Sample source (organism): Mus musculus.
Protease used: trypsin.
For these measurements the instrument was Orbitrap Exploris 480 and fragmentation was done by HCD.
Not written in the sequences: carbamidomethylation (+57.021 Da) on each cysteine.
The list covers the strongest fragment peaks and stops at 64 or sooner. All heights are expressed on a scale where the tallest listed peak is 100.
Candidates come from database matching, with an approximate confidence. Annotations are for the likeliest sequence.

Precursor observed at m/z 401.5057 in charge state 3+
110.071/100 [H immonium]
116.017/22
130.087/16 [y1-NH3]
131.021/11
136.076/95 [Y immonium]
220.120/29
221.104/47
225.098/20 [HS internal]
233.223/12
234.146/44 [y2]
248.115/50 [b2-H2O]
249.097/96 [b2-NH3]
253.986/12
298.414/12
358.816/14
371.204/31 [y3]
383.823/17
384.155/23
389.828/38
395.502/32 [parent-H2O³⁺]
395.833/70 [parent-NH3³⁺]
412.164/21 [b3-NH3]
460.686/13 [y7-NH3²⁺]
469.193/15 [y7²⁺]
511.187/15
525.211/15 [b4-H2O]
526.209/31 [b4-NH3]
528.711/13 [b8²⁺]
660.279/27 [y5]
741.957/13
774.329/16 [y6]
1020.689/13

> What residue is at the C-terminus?
Lysine, K.

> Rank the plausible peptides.
QHYNCEHSK - 99%

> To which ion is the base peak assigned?
The peak at m/z 110.071 belongs to H immonium, i.e. the immonium ion of histidine.

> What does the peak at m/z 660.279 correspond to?
m/z 660.279 represents y5, namely the last 5 residues (CEHSK), charge 1+.

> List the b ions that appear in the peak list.
b8.

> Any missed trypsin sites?
Missed sites: 0.